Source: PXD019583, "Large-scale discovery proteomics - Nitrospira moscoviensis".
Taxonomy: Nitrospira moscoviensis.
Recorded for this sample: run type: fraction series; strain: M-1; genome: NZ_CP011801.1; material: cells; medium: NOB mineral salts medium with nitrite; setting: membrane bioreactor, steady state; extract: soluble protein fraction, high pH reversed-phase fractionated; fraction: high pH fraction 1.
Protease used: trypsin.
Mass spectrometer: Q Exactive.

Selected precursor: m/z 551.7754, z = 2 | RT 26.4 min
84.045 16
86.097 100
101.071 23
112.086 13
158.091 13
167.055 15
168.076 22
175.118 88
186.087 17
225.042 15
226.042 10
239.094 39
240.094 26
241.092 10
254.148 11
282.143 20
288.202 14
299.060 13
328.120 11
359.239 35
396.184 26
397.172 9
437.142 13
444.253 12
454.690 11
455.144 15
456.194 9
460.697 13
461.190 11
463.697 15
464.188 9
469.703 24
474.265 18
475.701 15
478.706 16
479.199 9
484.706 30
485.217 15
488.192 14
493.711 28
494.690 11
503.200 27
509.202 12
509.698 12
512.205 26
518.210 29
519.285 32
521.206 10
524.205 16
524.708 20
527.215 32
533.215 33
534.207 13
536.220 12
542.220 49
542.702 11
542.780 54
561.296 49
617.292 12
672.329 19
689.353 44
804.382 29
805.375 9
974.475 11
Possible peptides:
- QGLDQSDAIR (confidence 99%)
Modified residues: none
Calculated mass: 1101.5415 Da
Error: -4.7 ppm
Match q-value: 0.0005
From protein: peptidylprolyl isomerase (NITMOv2_4628, A0A0K2GJH1)
Position in protein: 90-99
Protein's organism: Nitrospira moscoviensis
Precursor neutral mass: 1101.536 Da
Peak annotations: 84.05 is imm Q-NH3, 86.10 is imm L/I, 101.07 is a1, 112.09 is imm R-NH3, 158.09 is a2, 168.08 is b2-H2O, 175.12 is y1, 186.09 is b2, 282.14 is b3-NH3, 288.20 is y2, 359.24 is y3, 396.18 is b4-H2O, 397.17 is b4-NH3, 474.27 is y4, 561.30 is y5, 672.33 is y6-NH3, 689.35 is y6, 804.38 is y7